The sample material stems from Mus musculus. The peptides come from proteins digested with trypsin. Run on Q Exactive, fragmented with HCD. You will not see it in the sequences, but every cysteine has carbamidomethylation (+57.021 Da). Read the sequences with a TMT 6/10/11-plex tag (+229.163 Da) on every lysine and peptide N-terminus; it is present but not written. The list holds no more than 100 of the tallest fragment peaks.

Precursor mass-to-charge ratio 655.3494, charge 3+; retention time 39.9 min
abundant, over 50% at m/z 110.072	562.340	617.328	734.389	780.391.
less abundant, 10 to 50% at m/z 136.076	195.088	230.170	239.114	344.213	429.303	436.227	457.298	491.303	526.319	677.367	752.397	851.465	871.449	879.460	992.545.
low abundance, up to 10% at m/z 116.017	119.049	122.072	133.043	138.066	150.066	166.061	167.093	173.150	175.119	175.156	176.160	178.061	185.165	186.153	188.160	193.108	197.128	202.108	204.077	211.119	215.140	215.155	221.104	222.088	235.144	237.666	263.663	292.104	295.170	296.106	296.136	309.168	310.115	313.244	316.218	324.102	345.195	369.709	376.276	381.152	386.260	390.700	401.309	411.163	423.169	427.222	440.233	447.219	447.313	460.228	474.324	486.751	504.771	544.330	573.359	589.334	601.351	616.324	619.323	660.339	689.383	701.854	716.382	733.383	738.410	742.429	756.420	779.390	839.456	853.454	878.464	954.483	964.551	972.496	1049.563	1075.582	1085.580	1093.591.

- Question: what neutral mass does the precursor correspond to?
  The neutral mass is 1963.026 Da, from (m/z − 1.00728) × 3.

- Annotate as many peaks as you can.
  491.303 y_2 +KD, 562.340 y_3 +A, 677.367 y_4 +D, 734.389 y_5 +G, 871.449 y_6 +H, 436.227 y_6(2+), 972.496 y_7 +T, 486.751 y_7(2+), 1085.580 y_8 +I, 344.213 b_1 +N, 457.298 b_2 +I, 617.328 b_3 +C, 780.391 b_4 +Y, 879.460 b_5 +V, 992.545 b_6 +I, 1093.591 b_7 +T, 701.854 b_10(2+) +HGD, 544.330 y_3-H2O, 660.339 y_4-NH3, 716.382 y_5-H2O, 427.222 y_6-H2O(2+), 954.483 y_7-H2O, 1075.582 b_7-H2O, 316.218 a_1, 429.303 a_2, 589.334 a_3, 752.397 a_4, 851.465 a_5, 964.551 a_6, 167.093 internal HG-CO, 195.088 internal HG, 197.128 internal IT-H2O, 211.119 internal TH-CO, 215.140 internal IT, 221.104 internal TH-H2O, 239.114 internal TH, 296.106 internal CY-CO, 296.136 internal THG, 310.115 internal HGD, 324.102 internal CY, 381.152 internal HGDA, 411.163 internal THGD, 423.169 internal CYV, 601.351 internal GDAK, 110.072 immonium H, 133.043 immonium C(cam), 136.076 immonium Y, 230.170 tag ion

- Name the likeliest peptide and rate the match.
  NICYVITHGDAKD (99%)

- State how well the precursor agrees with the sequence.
  Theoretical m/z 655.3486; mass error +1.3 ppm.